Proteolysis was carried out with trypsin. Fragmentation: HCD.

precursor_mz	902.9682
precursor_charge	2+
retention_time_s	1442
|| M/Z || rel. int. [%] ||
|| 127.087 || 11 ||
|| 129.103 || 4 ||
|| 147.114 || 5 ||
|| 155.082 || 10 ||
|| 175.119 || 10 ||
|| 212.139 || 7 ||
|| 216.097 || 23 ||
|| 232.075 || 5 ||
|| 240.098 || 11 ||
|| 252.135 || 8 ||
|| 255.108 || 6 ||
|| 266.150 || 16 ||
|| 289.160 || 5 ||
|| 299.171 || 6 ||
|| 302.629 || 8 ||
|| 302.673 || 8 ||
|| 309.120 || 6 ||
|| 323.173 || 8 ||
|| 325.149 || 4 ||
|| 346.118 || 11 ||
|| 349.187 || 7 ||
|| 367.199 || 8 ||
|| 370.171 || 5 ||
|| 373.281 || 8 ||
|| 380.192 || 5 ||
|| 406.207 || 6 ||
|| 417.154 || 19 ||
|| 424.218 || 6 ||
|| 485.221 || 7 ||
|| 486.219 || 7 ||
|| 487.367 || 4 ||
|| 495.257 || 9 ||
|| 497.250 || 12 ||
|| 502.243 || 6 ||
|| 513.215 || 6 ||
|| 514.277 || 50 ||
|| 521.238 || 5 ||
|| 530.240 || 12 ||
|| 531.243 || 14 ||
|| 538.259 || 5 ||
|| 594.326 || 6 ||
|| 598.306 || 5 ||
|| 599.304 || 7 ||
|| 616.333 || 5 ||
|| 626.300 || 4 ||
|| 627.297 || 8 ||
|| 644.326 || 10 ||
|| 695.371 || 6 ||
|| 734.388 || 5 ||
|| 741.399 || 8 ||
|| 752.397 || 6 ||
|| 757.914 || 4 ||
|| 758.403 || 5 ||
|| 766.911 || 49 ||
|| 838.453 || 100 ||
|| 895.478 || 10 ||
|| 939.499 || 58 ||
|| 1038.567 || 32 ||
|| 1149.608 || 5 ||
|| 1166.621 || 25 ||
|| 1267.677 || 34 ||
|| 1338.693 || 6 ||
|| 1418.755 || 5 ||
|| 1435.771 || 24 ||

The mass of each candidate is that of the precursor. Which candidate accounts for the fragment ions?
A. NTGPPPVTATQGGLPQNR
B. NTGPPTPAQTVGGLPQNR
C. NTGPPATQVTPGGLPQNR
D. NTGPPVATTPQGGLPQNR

(C)

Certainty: 99%
Interpreted peaks: y8 at 838.453 | y9 at 939.499 | y4 at 514.277 | y15^2 at 766.911 | y12 at 1267.677 | y10 at 1038.567 | y11 at 1166.621 | y14 at 1435.771 | b2 at 216.097 | int PPA at 266.150 | y4-NH3 at 497.250 | int GP-CO at 127.087 | int GP at 155.082 | y1 at 175.119 | int PPATQ at 495.257 | int PPAT at 367.199 | int GPPA at 323.173 | int GPP at 252.135 | y7 at 741.399 | b3-H2O at 255.108 | int PPATQV at 594.326 | y13 at 1338.693 | b6-NH3 at 521.238 | y11-NH3 at 1149.608 | y2 at 289.160 | b4 at 370.171 | y15-NH3^2 at 758.403 | y14-NH3 at 1418.755 | b6 at 538.259 | y15-H2O^2 at 757.914